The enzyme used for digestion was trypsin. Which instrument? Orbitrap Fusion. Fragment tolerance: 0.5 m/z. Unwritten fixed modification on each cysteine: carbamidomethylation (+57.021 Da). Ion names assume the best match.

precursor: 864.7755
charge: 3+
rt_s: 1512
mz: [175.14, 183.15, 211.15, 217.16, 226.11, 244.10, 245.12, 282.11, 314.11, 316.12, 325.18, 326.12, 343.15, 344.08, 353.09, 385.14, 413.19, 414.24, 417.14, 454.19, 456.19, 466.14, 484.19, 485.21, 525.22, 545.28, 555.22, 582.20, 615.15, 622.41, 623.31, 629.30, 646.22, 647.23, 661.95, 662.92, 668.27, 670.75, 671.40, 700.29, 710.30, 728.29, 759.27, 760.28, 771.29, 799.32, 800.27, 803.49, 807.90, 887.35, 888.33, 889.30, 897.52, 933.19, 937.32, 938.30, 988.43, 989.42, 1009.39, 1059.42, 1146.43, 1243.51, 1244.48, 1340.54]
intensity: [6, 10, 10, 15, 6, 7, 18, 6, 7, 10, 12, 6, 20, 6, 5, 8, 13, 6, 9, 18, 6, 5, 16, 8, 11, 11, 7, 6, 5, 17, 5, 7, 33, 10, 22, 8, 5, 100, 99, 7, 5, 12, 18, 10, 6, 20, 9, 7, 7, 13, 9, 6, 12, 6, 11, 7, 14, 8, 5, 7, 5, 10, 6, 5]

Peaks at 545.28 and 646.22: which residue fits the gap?
Observed difference: 100.94. Matching residue: threonine (T). Residue mass: 101.05.

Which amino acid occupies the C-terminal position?
Arginine [R].

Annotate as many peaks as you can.
mz,ion
175.14,y1 +R
417.14,y3 +NQ
545.28,y4 +Q
646.22,y5 +T
759.27,y6 +I
887.35,y7 +Q
988.43,y8 +T
1059.42,y9 +A
1146.43,y10 +S
1243.51,y11 +P
622.41,y11 2+
1340.54,y12 +P
670.75,y12 2+
897.52,y16 2+
933.19,y17 2+ +A
245.12,b2 +ML
316.12,b3 +A
413.19,b4 +P
728.29,b7 +SEV
799.32,b8 +A
1009.39,b10 +PI
661.95,y12-H2O 2+
710.30,b7-H2O
217.16,a2
385.14,a4
700.29,a7
771.29,a8
647.23,y5 13C
760.28,y6 13C
800.27,b8 13C
888.33,y7 13C
989.42,y8 13C
1244.48,y11 13C

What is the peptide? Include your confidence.
MLAPSEVAPINEPPSATQITQNQR
ID confidence: 99%

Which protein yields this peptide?
CIN85 and CD2AP related, isoform C (cindr, Q9VA36, Drosophila melanogaster), residues 311 to 334.

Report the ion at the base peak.
Assignment for m/z 670.75: y12 2+, i.e. the last 12 residues (PPSATQITQNQR), charge 2+.

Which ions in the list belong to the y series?
y1, y3, y4, y5, y6, y7, y8, y9, y10, y11, y12, y16 and y17.